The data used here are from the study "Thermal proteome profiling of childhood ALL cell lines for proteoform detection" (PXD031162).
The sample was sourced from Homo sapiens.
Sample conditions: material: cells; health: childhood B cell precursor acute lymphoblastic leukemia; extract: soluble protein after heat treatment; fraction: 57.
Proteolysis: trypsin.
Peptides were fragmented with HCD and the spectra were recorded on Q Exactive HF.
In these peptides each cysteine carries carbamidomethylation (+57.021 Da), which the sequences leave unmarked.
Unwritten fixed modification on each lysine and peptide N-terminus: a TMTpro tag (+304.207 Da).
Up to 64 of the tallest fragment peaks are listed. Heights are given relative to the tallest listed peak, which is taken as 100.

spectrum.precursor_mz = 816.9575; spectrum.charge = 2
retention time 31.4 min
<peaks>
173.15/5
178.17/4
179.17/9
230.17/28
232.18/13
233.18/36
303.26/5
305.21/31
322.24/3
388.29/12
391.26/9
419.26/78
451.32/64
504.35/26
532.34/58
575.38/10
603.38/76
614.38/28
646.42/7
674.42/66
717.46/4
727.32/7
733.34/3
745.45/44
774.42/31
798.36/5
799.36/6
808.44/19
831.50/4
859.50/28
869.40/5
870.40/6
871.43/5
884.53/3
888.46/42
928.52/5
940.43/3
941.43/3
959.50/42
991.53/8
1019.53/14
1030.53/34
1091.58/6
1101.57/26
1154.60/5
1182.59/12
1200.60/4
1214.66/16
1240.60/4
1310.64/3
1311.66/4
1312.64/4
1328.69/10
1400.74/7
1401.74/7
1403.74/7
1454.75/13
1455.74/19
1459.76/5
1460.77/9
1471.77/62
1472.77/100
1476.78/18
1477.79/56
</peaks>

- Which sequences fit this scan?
  NLAAANCYK
Reliability: 0.99

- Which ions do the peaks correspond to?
  tag ion 305.21
a1 391.26
b1 419.26
y1 451.32
a2 504.35
b2 532.34
a3 575.38
b3 603.38
y2 614.38
a4 646.42
b4 674.42
a5 717.46
b5 745.45
y3 774.42
prec-NH3++ 808.44
a6 831.50
b6 859.50
y4-NH3 871.43
y4 888.46
y5 959.50
a7 991.53
b7 1019.53
y6 1030.53
y7 1101.57
a8 1154.60
b8 1182.59
y8 1214.66